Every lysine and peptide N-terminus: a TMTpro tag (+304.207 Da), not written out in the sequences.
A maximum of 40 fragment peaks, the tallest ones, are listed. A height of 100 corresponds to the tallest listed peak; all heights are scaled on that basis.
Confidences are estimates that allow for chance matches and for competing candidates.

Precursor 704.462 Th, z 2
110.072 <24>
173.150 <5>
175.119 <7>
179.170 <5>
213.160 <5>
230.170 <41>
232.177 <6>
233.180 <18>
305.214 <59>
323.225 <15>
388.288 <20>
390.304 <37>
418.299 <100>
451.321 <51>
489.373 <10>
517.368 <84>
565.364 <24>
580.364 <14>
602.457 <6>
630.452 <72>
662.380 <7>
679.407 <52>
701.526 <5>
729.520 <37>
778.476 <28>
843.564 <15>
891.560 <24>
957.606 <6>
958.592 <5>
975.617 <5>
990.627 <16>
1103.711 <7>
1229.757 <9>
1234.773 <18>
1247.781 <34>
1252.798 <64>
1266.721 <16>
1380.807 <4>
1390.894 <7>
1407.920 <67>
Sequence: LVLVNNK [high]
Mods: only the fixed ones; Formula: C52[13C]14H116N12[15N]4O16; Explained intensity: 68%; Bond coverage: 6 of 6; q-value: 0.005; Protein's organism: Homo sapiens
Matched peaks: {"int VL": 213.160, "cleaved tag": 305.214, "a1": 390.304, "b1": 418.299, "y1": 451.321, "a2": 489.373, "b2": 517.368, "y2": 565.364, "a3": 602.457, "b3": 630.452, "y3-NH3": 662.380, "y3": 679.407, "a4": 701.526, "b4": 729.520, "y4": 778.476, "b5": 843.564, "y5": 891.560, "b6": 957.606, "y6": 990.627, "p": 1407.920}

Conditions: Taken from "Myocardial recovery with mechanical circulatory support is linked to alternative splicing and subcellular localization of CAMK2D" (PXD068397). The analysed material came from Homo sapiens. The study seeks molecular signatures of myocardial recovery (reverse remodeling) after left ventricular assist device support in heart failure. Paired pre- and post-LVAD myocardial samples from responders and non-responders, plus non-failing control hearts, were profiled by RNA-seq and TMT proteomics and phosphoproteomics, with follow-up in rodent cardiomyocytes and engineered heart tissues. Protein digestion was performed with trypsin. MS instrument: Q Exactive HF-X. Fragments with a clear isotope pattern were recalculated as singly charged ions.